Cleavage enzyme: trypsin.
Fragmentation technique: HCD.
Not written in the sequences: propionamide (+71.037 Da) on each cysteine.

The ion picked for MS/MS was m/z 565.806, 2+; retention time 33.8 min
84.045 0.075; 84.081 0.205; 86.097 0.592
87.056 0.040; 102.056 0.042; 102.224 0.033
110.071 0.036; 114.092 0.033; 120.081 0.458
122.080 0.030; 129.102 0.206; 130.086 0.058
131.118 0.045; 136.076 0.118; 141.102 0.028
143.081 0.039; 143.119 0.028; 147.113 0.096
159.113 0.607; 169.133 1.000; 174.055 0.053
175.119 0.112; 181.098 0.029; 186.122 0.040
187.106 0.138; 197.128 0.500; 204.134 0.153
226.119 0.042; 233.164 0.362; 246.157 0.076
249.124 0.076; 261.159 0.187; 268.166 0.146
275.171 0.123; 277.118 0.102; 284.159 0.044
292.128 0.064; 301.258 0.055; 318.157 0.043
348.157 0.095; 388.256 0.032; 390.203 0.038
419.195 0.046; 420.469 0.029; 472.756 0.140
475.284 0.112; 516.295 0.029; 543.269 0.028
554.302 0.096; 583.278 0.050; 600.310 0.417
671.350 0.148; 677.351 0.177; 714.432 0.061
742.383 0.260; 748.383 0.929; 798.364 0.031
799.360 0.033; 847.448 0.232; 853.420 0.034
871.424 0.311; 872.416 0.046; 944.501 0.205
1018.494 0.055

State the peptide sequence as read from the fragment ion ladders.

Precursor neutral mass is 1129.597 Da (m/z 565.806, charge state 2+).

With water plus a proton (19.018) as the starting point, the y ladder from the C-terminus reads:
y1 147.113: +128.095 = K
y2 204.134: +57.021 = G
y3 275.171: +71.037 = A
y4 388.256: +113.085 = L/I
y5 475.284: +87.028 = S
y7 677.351: +202.067 = possibly A + M, or D + S
y8 748.383: +71.032 = A
y9 847.448: +99.065 = V
y10 944.501: +97.053 = P
What remains between the final y ion and the whole peptide (MH+)? 186.10 = possibly S + V

b fragments, read from the N-terminus, starting with one proton (1.007):
b? 187.106: +186.099 = possibly W, or S + V
b? 284.159: +97.053 = P

That gives <gap 186.099>PVA<gap 202.067>SLAGK; these steps do not settle the rest. Any L could be I.

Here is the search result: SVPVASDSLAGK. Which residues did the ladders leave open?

186.099: SV, 186.100 by calculation
202.067: SD, 202.059 by calculation
Whole peptide: calculated 1129.598 Da, measured 1129.597.

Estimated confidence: 99%
Fragment assignments:
y8	748.383
a2	159.113
L/I immonium	86.097
y9	847.448
y1-H2O	129.102
y10	944.501
K-NH3 immonium	84.081
y7	677.351
y2	204.134
int PVA	268.166
y10++	472.756
b2	187.106
y3	275.171
y5	475.284
y1	147.113
y1-NH3	130.086
b3	284.159
y2-H2O	186.122
y4	388.256